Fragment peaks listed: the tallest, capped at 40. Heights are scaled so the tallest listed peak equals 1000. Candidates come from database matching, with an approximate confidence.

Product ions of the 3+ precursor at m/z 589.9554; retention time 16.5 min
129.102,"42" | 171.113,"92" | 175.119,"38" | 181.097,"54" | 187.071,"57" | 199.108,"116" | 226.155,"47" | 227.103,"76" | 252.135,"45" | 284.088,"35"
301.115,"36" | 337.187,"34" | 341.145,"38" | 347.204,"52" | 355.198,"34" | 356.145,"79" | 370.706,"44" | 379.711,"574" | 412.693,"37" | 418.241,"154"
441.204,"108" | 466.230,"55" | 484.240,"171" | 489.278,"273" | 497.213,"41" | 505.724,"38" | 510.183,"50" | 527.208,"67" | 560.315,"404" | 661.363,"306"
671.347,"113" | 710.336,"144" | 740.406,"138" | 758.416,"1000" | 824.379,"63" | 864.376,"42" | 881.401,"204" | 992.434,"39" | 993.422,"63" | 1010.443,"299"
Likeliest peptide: KPEEPENGEPTAAATAR, 99%
PTMs: none; Elemental formula: C73H118N22O29; Error: +0.5 ppm; Explained intensity: 95%; Neutral mass: 1766.844 Da; Order taken from the database: K1-P2, P5-E6, T15-A16
Ions assigned: internal-PT-28 171.113 | y1 175.119 | internal-PT-18 181.097 | internal-GE 187.071 | internal-PT 199.108 | b2 226.155 | internal-PE 227.103 | internal-ENG 301.115 | b3-18 337.187 | internal-PEN 341.145 | y3 347.204 | b3 355.198 | internal-PEE 356.145 | y8-18(2+) 370.706 | y8(2+) 379.711 | b7(2+) 412.693 | y4 418.241 | b8(2+) 441.204 | b4-18 466.230 | b4 484.240 | y5 489.278 | b9-17(2+) 497.213 | b9(2+) 505.724 | internal-PENGE 527.208 | y6 560.315 | y7 661.363 | b6 710.336 | y8-18 740.406 | y8 758.416 | b7 824.379 | b8-17 864.376 | b8 881.401 | b9-18 992.434 | b9-17 993.422 | b9 1010.443

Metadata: Experimental condition: run type: standard. The experiment used HCD for fragmentation. Sample: chemically synthesised peptides.